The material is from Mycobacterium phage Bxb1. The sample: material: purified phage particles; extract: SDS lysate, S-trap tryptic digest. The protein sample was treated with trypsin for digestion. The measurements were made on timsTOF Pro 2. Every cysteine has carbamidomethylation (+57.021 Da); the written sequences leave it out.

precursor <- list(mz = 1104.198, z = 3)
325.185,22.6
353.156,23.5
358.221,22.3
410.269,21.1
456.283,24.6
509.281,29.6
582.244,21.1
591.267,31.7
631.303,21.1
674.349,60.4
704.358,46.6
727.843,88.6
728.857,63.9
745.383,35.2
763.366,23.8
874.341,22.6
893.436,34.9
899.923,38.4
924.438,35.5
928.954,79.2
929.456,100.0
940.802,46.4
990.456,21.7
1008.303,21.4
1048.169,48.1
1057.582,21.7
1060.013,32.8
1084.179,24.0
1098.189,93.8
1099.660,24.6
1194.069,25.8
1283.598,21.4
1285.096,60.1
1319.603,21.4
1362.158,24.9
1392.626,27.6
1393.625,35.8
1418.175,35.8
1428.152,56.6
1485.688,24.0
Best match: VATAIAM[Oxidation]AFDNAALHGTNAPSAFQGYLDQSNK
Probability correct: 90%
PTMs: oxidation on M7
Calculated monoisotopic mass: 3309.5724 Da
Explained intensity: 58%
Backbone bonds with an ion: 11 of 31
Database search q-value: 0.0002
Source protein: Major capsid protein (14, Q9B0A7)
Residues: 117-148
Labelled peaks:
591.267  y5
704.358  y6
924.438  y8
727.843  y13++
763.366  y14++
1060.013  y20++
1283.598  y24++
1392.626  y26++
1428.152  y27++
456.283  b5
674.349  b7
745.383  b8
893.436  b18++
928.954  b19++
1194.069  b24++
1418.175  b28++
325.185  b4-H2O
1098.189  precursor-H2O+++
929.456  b19++ M+1